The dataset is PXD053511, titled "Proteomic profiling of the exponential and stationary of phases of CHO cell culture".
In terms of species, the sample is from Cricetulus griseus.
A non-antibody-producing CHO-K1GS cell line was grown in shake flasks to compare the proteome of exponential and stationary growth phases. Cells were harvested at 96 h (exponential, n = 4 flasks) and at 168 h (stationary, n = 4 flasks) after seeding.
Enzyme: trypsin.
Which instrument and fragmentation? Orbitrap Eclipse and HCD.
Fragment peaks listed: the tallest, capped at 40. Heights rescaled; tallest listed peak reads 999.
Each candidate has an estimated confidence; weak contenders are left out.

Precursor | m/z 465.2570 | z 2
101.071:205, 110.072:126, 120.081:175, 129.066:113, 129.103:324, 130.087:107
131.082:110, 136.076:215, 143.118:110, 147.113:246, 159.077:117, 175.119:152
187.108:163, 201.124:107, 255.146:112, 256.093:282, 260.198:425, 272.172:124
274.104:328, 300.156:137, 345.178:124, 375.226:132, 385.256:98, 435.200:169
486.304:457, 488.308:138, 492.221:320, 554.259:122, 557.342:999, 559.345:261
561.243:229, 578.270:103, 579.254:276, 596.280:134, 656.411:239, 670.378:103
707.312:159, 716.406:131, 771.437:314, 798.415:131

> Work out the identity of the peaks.
131.082 [a2]; 159.077 [b2]; 175.119 [y1]; 255.146 [y2-NH3]; 256.093 [b3-H2O]; 272.172 [y2]; 274.104 [b3]; 385.256 [y3]; 486.304 [y4]; 557.342 [y5]; 656.411 [y6]; 771.437 [y7]

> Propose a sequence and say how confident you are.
{"ASDVATLPR": 0.99}
Probable second peptide in the scan: RYDGSQQALDLK, 3+, precursor 465.24. Ions: 147.113 [y1]; 260.198 [y2]; 375.226 [y3]; 435.200 [b3]; 488.308 [y4]; 492.221 [b4]; 559.345 [y5]; 579.254 [b5]; 707.312 [b6]